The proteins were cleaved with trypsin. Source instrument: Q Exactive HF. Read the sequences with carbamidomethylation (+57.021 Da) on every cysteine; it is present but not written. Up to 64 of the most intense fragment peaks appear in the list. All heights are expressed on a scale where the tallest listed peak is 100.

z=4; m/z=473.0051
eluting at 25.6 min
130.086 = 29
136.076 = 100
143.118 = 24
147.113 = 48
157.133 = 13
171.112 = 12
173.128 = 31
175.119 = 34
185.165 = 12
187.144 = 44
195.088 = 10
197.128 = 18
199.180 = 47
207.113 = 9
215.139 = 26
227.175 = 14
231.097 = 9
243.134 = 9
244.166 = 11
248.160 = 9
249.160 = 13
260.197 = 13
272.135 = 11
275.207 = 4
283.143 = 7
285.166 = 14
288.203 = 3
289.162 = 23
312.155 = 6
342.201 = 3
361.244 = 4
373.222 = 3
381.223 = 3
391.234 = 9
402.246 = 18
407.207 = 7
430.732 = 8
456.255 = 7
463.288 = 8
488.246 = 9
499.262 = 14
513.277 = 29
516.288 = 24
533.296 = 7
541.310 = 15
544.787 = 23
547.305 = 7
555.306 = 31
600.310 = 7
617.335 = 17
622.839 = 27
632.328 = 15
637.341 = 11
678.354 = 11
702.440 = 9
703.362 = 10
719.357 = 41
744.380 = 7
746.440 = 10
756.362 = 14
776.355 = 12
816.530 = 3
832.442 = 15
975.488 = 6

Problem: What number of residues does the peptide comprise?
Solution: The peptide is 15 residues long.

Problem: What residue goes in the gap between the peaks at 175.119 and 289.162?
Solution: Observed 114.043, residue mass 114.043, matched to asparagine (N).

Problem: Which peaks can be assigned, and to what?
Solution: y1 +R at 175.119, y2 +N at 289.162, y3 +L at 402.246, y4 +N at 516.288, y5 +T at 617.335, y10^2 at 632.328, b2 +RQ at 285.166, b4 +LD at 513.277, b7^2 +IER at 456.255, b9^2 +PT at 555.306, b12^2 +YTN at 744.380, y2-NH3 at 272.135, y4-NH3 at 499.262, y5-NH3 at 600.310, b3-NH3 at 381.223, b11-H2O^2 at 678.354, LDI internal at 342.201, immonium Y at 136.076

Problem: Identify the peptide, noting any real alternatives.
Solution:
  RQLDIERPTYTNLNR, very high

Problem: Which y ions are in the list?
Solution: y1, y2, y3, y4, y5 and y10.